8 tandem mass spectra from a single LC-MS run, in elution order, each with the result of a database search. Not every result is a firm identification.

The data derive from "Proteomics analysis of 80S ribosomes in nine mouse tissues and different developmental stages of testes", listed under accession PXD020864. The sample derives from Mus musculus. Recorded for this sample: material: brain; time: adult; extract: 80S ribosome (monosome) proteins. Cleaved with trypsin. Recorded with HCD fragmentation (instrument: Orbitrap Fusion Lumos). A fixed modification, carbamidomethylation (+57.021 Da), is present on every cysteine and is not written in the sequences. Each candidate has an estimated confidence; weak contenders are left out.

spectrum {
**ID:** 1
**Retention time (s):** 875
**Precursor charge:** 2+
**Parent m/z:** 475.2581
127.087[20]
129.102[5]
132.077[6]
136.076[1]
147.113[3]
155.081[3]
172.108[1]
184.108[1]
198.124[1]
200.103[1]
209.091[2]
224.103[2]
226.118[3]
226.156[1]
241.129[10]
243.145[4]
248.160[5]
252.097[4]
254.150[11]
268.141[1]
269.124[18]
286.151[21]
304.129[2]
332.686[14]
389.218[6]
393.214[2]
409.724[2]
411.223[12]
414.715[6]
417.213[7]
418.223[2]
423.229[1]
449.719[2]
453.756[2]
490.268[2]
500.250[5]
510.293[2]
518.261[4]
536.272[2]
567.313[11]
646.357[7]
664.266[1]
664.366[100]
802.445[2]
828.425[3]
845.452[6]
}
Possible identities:
- NK(+43.01)PGVYTK (confidence 80%)
- (+43.01)-NKPGVYTK (confidence 10%)
Localization is not certain.
Fragment annotation under the best match:
- y1, 147.113
- y2, 248.160
- y3, 411.223
- y4, 510.293
- y5, 567.313
- y6, 664.366
- y6++, 332.686
- b2, 286.151
- y1-H2O, 129.102
- y3-H2O, 393.214
- y6-H2O, 646.357
- y7-NH3++, 409.724
- b2-H2O, 268.141
- b2-NH3, 269.124
- int(PG-CO), 127.087
- int(PG), 155.081
- int(PGV), 254.150
- int(PGVY), 417.213
- int(PGVYT), 518.261
- immonium Y, 136.076

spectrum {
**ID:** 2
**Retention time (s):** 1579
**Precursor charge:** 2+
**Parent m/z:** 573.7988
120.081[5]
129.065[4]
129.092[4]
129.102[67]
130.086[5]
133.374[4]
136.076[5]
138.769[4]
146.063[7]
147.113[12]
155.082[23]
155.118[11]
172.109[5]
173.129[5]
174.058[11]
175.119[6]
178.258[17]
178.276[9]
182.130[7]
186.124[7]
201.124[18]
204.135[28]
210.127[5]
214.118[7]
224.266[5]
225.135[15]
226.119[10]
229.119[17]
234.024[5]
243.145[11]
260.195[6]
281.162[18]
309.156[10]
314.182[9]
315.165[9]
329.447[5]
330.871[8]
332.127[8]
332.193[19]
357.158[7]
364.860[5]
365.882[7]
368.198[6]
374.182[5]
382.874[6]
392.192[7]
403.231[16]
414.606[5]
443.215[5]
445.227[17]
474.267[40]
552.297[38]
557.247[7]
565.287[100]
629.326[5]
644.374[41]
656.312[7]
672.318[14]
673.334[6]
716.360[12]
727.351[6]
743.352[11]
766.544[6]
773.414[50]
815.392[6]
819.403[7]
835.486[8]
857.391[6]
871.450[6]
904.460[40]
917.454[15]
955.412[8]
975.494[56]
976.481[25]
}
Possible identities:
- (+43.01)-KAMEAVAAQGK (confidence 90%)
Molecular formula: C47H83N15O16S
Backbone bonds with an ion: 9 of 10
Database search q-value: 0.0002
Fragment annotation:
- y1, 147.113
- y2, 204.135
- y3, 332.193
- y4, 403.231
- y5, 474.267
- y7, 644.374
- y8, 773.414
- y9, 904.460
- y10, 975.494
- b1, 172.109
- b2, 243.145
- b3, 374.182
- b6, 673.334
- y1-H2O, 129.102
- y1-NH3, 130.086
- y2-H2O, 186.124
- y3-H2O, 314.182
- y3-NH3, 315.165
- b2-H2O, 225.135
- b2-NH3, 226.119
- b3-NH3, 357.158
- b6-NH3, 656.312
- b7-NH3, 727.351
- precursor-NH3++, 565.287
- int(AME), 332.127

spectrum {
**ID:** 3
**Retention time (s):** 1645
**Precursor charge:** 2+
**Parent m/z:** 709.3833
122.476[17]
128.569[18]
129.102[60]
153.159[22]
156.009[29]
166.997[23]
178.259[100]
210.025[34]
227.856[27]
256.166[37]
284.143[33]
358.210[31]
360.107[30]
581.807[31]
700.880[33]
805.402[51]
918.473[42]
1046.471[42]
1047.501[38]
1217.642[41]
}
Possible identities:
- AKGLEISGTFTHR with an M+1 precursor (confidence 85%)
- none of these (confidence 15%)
Molecular formula: C62H101N19O19
Backbone bonds with an ion: 4 of 12
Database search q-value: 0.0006
From protein: AP-2 complex subunit beta (Ap2b1, Q9DBG3)
Position in protein: 720-732
Fragment annotation:
- y7, 805.402
- y8, 918.473
- y9, 1047.501
- y11, 1217.642

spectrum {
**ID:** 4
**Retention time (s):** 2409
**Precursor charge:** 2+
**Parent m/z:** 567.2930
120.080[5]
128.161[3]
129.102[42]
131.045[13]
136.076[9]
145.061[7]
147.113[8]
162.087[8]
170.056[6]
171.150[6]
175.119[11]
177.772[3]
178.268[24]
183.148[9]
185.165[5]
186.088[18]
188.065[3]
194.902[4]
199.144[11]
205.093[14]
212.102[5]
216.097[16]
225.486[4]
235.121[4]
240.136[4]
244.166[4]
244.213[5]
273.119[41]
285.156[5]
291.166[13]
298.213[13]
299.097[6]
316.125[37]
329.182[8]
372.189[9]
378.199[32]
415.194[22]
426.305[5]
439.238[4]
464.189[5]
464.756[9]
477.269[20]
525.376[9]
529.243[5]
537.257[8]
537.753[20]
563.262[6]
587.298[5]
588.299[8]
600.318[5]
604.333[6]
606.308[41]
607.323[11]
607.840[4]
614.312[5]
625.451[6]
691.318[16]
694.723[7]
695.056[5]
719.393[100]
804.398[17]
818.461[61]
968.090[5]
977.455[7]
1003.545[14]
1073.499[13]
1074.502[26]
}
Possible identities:
- (+43.01)-SGQVLEVSGSK (confidence 90%)
Molecular formula: C46H80N14O19
Backbone bonds with an ion: 9 of 10
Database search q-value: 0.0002
From protein: V-type proton ATPase subunit B, brain isoform (Atp6v1b2, P62814)
Position in protein: 83-93
Fragment annotation:
- y1, 147.113
- y3, 291.166
- y4, 378.199
- y5, 477.269
- y6, 606.308
- y7, 719.393
- y8, 818.461
- y10, 1003.545
- b1, 131.045
- b2, 188.065
- b3, 316.125
- b4, 415.194
- y1-H2O, 129.102
- y6-H2O, 588.299
- y9-H2O++, 464.756
- b2-H2O, 170.056
- b3-NH3, 299.097
- int(SG), 145.061
- int(GQ), 186.088
- int(GQV), 285.156

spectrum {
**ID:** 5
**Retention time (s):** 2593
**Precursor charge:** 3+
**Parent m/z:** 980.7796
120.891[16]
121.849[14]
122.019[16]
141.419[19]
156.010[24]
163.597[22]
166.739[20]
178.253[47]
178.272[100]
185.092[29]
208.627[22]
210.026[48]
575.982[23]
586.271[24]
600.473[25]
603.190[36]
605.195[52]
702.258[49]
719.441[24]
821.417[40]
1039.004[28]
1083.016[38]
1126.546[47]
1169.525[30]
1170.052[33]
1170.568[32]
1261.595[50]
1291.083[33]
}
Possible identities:
- ASDSGPSSSSSSSSSPPRTPFPYITCHR with an M+1 precursor (confidence 60%)
- none of these (confidence 40%)
Fragment annotation:
- y13++, 821.417
- y18++, 1039.004
- y21++, 1169.525
- y23++, 1261.595

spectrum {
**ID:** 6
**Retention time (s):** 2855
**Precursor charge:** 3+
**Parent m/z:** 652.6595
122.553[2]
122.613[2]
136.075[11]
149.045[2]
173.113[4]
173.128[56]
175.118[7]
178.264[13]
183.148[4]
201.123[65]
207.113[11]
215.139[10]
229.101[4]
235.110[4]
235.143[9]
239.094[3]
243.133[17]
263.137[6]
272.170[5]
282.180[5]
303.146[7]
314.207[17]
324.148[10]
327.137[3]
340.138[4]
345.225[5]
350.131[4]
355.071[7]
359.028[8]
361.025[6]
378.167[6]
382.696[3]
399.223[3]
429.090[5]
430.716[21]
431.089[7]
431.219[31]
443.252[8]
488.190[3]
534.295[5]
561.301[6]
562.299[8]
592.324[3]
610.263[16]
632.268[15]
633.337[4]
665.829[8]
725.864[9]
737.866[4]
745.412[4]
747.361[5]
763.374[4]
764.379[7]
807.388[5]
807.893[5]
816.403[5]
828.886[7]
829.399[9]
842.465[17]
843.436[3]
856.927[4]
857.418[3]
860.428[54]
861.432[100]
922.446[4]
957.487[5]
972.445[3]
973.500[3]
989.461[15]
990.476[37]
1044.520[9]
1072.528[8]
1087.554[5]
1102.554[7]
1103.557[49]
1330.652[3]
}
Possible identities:
- ISVYYNEASSHK(+43.01)YVPR (confidence 85%)
- none of these (confidence 15%)
Molecular formula: C88H130N24O27
Backbone bonds with an ion: 9 of 15
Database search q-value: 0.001
From protein: Tubulin beta-3 chain (Tubb3, Q9ERD7)
Position in protein: 47-62
Fragment annotation:
- y1, 175.118
- y2, 272.170
- y4, 534.295
- y6, 842.465
- y9, 1087.554
- y11, 1330.652
- y11++, 665.829
- y12++, 747.361
- y13++, 828.886
- b2, 201.123
- b3-H2O, 282.180
- b8-H2O, 922.446
- a2, 173.128
- immonium Y, 136.075

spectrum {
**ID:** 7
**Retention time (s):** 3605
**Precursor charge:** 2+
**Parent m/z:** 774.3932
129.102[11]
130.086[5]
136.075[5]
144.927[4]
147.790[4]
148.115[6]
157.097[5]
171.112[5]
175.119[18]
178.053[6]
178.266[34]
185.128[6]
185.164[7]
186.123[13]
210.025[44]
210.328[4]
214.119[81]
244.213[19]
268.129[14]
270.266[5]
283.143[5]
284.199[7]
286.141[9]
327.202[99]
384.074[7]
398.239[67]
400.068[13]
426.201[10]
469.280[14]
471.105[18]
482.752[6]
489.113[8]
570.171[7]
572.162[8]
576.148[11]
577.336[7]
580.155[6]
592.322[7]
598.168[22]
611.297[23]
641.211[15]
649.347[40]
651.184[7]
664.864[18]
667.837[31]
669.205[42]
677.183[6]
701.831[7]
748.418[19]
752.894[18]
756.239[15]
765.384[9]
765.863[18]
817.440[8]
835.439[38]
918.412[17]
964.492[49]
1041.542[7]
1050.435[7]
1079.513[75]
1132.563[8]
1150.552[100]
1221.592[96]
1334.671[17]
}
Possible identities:
- (+43.01)-GILAADESVGSMAKR (confidence 90%)
Molecular formula: C63H110N20O23S
Backbone bonds with an ion: 10 of 14
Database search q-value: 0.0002
From protein: Fructose-bisphosphate aldolase C (Aldoc, P05063)
Position in protein: 29-43
Fragment annotation:
- y1, 175.119
- y5, 592.322
- y6, 649.347
- y7, 748.418
- y8, 835.439
- y9, 964.492
- y9++, 482.752
- y10, 1079.513
- y11, 1150.552
- y12, 1221.592
- y12++, 611.297
- y13, 1334.671
- y13++, 667.837
- b2, 214.119
- b3, 327.202
- b4, 398.239
- b5, 469.280
- y8-H2O, 817.440
- a2, 186.123
- precursor-H2O++, 765.384
- int(VG-CO), 129.102
- int(VG), 157.097
- int(LA), 185.128

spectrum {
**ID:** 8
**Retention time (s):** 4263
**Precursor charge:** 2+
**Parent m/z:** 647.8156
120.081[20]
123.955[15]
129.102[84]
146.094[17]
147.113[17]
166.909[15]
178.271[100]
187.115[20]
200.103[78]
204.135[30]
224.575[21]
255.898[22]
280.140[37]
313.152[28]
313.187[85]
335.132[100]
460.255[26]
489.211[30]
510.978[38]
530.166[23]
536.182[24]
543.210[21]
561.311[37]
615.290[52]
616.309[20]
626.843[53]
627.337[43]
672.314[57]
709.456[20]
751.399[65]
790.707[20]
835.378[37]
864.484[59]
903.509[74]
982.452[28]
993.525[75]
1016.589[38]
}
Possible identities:
- (+43.01)-GVLFYGPPGCGK (confidence 85%)
- none of these (confidence 15%)
Molecular formula: C59H87N15O16S
Backbone bonds with an ion: 7 of 11
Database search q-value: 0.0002
From protein: Transitional endoplasmic reticulum ATPase (Vcp, Q01853)
Position in protein: 513-524
Fragment annotation:
- y1, 147.113
- y2, 204.135
- y6, 615.290
- y7, 672.314
- y8, 835.378
- y9, 982.452
- b2, 200.103
- b3, 313.187
- b4, 460.255
- y1-H2O, 129.102
- immonium F, 120.081